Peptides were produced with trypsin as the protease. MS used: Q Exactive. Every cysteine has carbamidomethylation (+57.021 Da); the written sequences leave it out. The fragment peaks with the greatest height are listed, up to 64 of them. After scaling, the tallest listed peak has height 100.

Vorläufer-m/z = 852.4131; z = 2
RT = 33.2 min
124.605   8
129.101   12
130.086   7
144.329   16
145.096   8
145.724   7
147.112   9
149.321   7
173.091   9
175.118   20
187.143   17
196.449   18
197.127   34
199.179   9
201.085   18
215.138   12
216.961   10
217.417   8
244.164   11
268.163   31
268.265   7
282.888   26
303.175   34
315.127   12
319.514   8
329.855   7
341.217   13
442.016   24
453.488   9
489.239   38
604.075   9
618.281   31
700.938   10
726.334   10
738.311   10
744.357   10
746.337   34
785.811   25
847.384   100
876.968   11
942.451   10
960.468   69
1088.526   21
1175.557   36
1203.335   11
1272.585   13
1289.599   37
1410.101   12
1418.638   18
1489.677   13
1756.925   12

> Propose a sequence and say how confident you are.
LTAENSQLTQEGEQR
Match probability: 99%

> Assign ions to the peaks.
175.118 = y1; 303.175 = y2; 489.239 = y4; 618.281 = y5; 746.337 = y6; 847.384 = y7; 960.468 = y8; 1088.526 = y9; 1175.557 = y10; 1289.599 = y11; 1418.638 = y12; 1489.677 = y13; 215.138 = b2; 942.451 = y8-H2O; 197.127 = b2-H2O; 268.163 = b3-H2O; 726.334 = b7-H2O; 187.143 = a2; 145.096 = internal TA-CO; 173.091 = internal TA; 201.085 = internal AE; 315.127 = internal AEN

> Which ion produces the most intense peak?
m/z 847.384, ion y7, the last 7 residues (TQEGEQR), charge 1+.

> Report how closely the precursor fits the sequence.
Expected m/z 852.4134; deviation -0.3 ppm.